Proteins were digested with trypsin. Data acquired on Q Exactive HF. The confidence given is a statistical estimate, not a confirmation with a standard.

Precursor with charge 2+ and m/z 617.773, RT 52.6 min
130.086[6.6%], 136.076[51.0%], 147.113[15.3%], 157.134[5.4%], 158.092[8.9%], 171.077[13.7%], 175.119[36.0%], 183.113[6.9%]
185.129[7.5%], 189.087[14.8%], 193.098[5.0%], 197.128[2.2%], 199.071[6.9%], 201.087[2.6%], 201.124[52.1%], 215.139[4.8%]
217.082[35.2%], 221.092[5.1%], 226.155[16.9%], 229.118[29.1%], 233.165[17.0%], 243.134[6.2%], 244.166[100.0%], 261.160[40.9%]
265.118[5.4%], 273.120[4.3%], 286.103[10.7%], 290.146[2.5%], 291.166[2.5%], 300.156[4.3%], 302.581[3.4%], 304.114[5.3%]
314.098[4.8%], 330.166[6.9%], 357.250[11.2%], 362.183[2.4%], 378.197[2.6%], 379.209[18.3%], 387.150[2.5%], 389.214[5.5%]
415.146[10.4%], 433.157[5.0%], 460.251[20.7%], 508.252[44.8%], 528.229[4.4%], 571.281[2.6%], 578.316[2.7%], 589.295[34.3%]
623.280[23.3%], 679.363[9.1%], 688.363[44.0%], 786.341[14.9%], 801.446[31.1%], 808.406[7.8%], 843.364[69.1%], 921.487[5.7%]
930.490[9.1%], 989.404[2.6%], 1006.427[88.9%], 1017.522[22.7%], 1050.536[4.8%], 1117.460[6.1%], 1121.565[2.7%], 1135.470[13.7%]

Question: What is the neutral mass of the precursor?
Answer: Multiplying (m/z − 1.00728) by 2 gives a neutral mass of 1233.531 Da.

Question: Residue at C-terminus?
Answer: Arginine, R.

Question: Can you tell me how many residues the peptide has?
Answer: The peptide is 10 residues long.

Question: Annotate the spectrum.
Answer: y(1) = 175.119, y(3) = 379.209, y(4) = 508.252, y(5) = 623.280, y(6) = 786.341, y(7) = 843.364, y(8) = 1006.427, y(9) = 1135.470, b(2) = 229.118, y(1)-NH3 = 158.092, y(3)-NH3 = 362.183, y(8)-NH3 = 989.404, y(9)-H2O = 1117.460, a(2) = 201.124, int(YG-CO) = 193.098, int(YG) = 221.092, immonium Y = 136.076

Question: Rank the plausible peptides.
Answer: VEYGYDEGFR (prob. 99%)
Probably co-isolated: TDSELVEAVDR [z=2] - b(2) = 217.082, y(2) = 290.146, b(3) = 304.114, y(3) = 389.214, b(4) = 433.157, y(4) = 460.251, y(5) = 589.295, y(6) = 688.363, y(7) = 801.446, y(8) = 930.490, y(9) = 1017.522